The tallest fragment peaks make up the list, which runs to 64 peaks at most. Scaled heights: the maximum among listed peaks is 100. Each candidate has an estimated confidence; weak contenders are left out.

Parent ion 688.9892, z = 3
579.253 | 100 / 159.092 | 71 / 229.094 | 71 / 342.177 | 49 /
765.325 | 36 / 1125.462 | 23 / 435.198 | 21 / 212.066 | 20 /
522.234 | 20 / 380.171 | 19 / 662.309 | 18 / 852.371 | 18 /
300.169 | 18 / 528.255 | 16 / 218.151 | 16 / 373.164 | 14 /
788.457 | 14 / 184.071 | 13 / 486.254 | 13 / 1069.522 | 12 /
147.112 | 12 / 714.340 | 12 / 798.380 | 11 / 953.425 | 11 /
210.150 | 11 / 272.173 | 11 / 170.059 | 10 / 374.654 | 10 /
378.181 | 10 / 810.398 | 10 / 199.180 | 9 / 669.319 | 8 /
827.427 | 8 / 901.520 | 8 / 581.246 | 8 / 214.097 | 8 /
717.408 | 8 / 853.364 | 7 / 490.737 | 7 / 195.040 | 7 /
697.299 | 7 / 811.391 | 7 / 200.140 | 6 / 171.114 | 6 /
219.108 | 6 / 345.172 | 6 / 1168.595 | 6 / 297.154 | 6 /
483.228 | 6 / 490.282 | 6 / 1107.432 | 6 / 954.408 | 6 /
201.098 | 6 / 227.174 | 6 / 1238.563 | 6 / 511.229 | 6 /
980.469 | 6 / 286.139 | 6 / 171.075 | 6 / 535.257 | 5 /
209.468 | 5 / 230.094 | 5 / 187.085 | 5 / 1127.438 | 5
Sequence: NNIWWLIGDTSWGSGC(cam)AK (almost certain)
Molecular formula: C93H133N25O27S | Monoisotopic mass: 2063.9523 Da | Precursor error: -3.2 ppm | Explained intensity: 72% | Protein: Transmembrane protease serine 2 (TMPRSS2, O15393)
Peak annotations:
* 147.112 = y1 +K
* 218.151 = y2 +A
* 378.181 = y3 +C(cam)
* 435.198 = y4 +G
* 522.234 = y5 +S
* 579.253 = y6 +G
* 765.325 = y7 +W
* 852.371 = y8 +S
* 953.425 = y9 +T
* 1125.462 = y11 +GD
* 1238.563 = y12 +I
* 229.094 = b2 +NN
* 342.177 = b3 +I
* 528.255 = b4 +W
* 714.340 = b5 +W
* 827.427 = b6 +L
* 200.140 = y2-H2O
* 374.654 = y7-NH3 2+
* 1107.432 = y11-H2O
* 212.066 = b2-NH3
* 511.229 = b4-NH3
* 697.299 = b5-NH3
* 810.398 = b6-NH3
* 201.098 = a2
* 171.114 = int IG
* 199.180 = int LI-CO
* 227.174 = int LI
* 272.173 = int IW-CO
* 286.139 = int IGD
* 300.169 = int IW
* 345.172 = int WW-CO
* 373.164 = int WW
* 486.254 = int IWW
* 159.092 = W immonium

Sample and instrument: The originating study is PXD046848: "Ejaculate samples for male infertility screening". The origin of the sample is Homo sapiens. The proteins underwent trypsin digestion. Instrument of acquisition: Q Exactive HF.